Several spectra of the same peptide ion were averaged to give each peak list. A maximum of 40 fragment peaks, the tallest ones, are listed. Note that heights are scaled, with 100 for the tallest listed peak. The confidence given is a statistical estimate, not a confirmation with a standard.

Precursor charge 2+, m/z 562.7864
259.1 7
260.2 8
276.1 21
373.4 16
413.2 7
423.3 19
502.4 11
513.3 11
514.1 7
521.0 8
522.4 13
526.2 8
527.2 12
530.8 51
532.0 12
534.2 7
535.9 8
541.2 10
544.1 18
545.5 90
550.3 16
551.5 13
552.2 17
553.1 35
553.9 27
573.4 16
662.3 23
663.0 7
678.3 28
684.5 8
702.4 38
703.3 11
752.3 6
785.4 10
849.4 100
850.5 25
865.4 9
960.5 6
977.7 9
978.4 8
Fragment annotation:
y2 +LK	260.2
y3 +L	373.4
y4 +E	502.4
y5 +A	573.4
y6 +E	702.4
y7 +F	849.4
b2 +M(+15.99)Q	276.1
b3 +F	423.3
b4 +E	552.2
b6 +AE	752.3
b7 +L	865.4
b8 +L	978.4
y6-H2O	684.5
b2-NH3	259.1
b4-H2O	534.2
y6 isotope	703.3
y7 isotope	850.5
Suggested sequence: M(+15.99)QFEAELLK (0.99)
Modified residues: oxidation on M1
Elemental formula: C50H81N11O16S
Explained intensity: 43%
Protein: Uncharacterized J domain-containing protein C3E7.11c (SPBC3E7.11c, O59731)

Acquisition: The sample was sourced from Schizosaccharomyces pombe. Fragmentation type: CID. The fragment scans are low resolution (about ±0.5 m/z).